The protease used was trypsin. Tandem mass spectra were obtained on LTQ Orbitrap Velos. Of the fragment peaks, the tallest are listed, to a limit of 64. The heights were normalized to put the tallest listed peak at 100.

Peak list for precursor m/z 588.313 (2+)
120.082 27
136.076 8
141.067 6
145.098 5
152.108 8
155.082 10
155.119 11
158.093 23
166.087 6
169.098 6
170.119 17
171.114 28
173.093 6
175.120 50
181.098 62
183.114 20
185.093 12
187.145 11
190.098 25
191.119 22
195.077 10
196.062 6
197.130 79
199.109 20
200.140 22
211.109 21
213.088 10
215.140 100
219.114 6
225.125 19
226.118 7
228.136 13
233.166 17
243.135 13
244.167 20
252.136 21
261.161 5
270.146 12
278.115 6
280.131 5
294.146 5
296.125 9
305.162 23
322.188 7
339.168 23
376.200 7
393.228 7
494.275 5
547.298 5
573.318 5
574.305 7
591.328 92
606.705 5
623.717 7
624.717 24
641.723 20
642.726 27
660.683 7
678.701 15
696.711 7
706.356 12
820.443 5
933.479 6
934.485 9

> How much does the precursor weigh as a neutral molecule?
The neutral mass is 1174.611 Da, from (m/z − 1.00728) × 2.

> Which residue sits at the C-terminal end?
That is arginine (R).

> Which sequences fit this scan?
ELNLDPTAFR [almost certain, 99%]

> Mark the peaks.
215.140  a_2
591.328  y_5
175.120  y_1
120.082  F immonium
305.162  y_2-NH3
158.093  y_1-NH3
339.168  b_3-H2O
252.136  internal PTA-H2O
225.125  b_2-H2O
243.135  b_2
706.356  y_6
270.146  internal PTA
322.188  y_2
393.228  y_3
376.200  y_3-NH3
574.305  y_5-NH3
933.479  y_8
494.275  y_4
573.318  y_5-H2O

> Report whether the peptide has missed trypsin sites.
It has none.

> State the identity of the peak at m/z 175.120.
The peak at m/z 175.120 comes from y_1, that is, the last residue (R), charge 1+.

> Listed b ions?
b2.

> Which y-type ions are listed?
y1, y2, y3, y4, y5, y6 and y8.